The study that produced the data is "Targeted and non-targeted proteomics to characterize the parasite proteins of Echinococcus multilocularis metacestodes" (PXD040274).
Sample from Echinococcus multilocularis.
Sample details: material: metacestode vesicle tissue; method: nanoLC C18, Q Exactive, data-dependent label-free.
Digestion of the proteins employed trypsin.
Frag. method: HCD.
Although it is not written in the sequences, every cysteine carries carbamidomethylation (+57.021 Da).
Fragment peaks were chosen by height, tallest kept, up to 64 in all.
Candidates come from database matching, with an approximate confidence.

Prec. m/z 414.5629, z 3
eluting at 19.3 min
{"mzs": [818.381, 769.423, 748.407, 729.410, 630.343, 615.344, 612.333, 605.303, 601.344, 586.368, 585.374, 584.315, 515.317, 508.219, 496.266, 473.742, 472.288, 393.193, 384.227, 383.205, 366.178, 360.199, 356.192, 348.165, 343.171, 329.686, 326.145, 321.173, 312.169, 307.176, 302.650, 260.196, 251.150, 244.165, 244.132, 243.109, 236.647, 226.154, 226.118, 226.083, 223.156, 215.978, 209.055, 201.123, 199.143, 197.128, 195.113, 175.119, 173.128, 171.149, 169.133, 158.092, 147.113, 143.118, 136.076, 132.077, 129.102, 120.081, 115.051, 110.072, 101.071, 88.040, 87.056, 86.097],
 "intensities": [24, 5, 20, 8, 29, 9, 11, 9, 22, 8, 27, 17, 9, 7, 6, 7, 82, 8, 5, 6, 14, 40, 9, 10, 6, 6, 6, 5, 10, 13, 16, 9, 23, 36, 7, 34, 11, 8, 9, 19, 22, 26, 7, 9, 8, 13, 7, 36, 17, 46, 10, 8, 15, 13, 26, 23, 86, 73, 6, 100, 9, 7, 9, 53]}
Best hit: VPVKPNVDMSR [0.85]; anything else [0.15]
Modified residues: none
Precursor error: +5.7 ppm
Share of listed intensity explained: 10%
Cleavages seen: 6 of 10
Species: Echinococcus multilocularis
Precursor neutral mass: 1240.667 Da
Peaks accounted for:
* 87.056 = imm. N
* 88.040 = imm. D
* 158.092 = y1-NH3
* 169.133 = a2
* 175.119 = y1
* 197.128 = b2
* 393.193 = y3
* 473.742 = y8 2+
* 508.219 = y4
* 818.381 = y7
Probable second peptide in the scan: HLDKFQLGQR [z=3] - b2 251.150, y3 360.199, b3 366.178, y5 601.344, y6 748.407